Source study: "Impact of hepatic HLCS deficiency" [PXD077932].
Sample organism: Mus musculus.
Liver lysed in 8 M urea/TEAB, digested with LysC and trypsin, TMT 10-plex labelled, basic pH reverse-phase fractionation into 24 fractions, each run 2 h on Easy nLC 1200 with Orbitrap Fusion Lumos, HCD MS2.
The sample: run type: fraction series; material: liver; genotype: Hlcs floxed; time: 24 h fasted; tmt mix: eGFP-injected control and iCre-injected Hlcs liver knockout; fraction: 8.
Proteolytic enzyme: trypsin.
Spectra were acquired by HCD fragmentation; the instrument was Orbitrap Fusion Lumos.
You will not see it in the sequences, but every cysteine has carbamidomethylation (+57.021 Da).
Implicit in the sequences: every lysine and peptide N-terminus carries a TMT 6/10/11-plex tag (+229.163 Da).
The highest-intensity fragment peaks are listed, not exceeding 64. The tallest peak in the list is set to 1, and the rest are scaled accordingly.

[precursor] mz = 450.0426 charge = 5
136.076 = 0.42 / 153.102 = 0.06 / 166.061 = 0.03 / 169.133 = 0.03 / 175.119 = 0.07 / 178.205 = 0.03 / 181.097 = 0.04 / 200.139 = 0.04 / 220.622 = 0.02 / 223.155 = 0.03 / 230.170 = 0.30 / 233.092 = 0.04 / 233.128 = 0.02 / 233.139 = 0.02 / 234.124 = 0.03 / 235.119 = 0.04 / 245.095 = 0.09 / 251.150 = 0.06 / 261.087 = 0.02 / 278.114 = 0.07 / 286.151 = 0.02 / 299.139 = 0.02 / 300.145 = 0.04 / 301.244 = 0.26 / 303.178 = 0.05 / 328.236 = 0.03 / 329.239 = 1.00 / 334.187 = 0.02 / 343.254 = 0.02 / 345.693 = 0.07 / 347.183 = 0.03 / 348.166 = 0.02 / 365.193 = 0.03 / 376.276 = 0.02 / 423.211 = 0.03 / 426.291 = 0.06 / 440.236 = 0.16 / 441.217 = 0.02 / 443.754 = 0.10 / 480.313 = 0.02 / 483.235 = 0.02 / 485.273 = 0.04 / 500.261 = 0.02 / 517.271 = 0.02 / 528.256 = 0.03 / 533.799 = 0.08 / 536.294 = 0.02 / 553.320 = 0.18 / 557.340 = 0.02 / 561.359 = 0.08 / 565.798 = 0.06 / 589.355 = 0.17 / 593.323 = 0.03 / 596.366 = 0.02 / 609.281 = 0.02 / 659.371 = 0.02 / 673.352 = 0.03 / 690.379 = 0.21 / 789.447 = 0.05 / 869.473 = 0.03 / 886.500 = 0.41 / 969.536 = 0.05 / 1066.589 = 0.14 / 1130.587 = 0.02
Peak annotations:
  175.119 y1 +R
  303.178 y2 +Q
  440.236 y3 +H
  220.622 y3(2+)
  553.320 y4 +L
  690.379 y5 +H
  345.693 y5(2+)
  789.447 y6 +V
  886.500 y7 +P
  443.754 y7(2+)
  517.271 y8(2+) +M[+15.9949]
  1130.587 y9 +P
  565.798 y9(2+)
  329.239 b1 +V
  426.291 b2 +P
  589.355 b3 +Y
  286.151 y2-NH3
  423.211 y3-NH3
  536.294 y4-NH3
  673.352 y5-NH3
  869.473 y7-NH3
  969.536 y8-CH4SO
  485.273 y8-CH4SO(2+)
  1066.589 y9-CH4SO
  533.799 y9-CH4SO(2+)
  301.244 a1
  561.359 a3
  223.155 internal IH-CO
  235.119 internal HP
  245.095 internal PM[+15.9949]
  251.150 internal IH
  278.114 internal YN
  334.187 internal PVH
  365.193 internal NIH
  441.217 internal PM[+15.9949]PV
  528.256 internal YNIH
  136.076 imm(Y)
  230.170 intact tag
Proposed sequence: VPYYNIHPM[+15.9949]PVHLHQR
Estimated confidence: firm, 99%
Modifications: oxidation on M9
Chemical formula: C101[13C]4H157N28[15N]O24S
Monoisotopic mass: 2245.1782 Da
Explained intensity: 86%
Stretches of unproven order: Y4-H7